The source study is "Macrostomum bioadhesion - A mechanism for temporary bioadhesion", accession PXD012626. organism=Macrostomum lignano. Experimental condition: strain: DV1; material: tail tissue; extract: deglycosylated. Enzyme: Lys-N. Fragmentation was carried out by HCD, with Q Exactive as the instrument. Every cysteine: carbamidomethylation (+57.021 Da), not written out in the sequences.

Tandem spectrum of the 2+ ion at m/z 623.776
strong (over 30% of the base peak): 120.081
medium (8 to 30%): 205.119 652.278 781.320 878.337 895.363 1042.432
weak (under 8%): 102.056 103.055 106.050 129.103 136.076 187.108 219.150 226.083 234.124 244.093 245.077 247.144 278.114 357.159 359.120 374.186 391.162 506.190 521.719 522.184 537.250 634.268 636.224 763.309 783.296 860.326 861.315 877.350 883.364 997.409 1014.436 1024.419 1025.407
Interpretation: KMNYDENFVS
Probability correct: 0.99
PTMs: none
Elemental formula: C54H79N13O19S
Intensity explained: 90%
Bonds covered: 7 of 9
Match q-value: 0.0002
Taxon: Macrostomum lignano
Neutral mass: 1245.537 Da
Labelled peaks:
imm(F) 120.081
b7+ 895.363
b8+ 1042.432
b7-NH3+ 878.337
y2+ 205.119
b6+ 781.320
b5+ 652.278
b8-NH3+ 1025.407
a8+ 1014.436
y1+ 106.050
imm(Y) 136.076
b4+ 537.250
internal DEN 359.120
b3+ 374.186
internal FV-CO 219.150
b8++ 521.719
imm(E) 102.056
internal NYDE 522.184
internal EN-H2O 226.083
internal NY 278.114
b3-NH3+ 357.159
internal EN 244.093
internal DE 245.077
b7-H2O+ 877.350
b6-H2O+ 763.309
y2-H2O+ 187.108
internal DENF 506.190
b8-H2O+ 1024.419
internal FV 247.144
b6++ 391.162
b5-H2O+ 634.268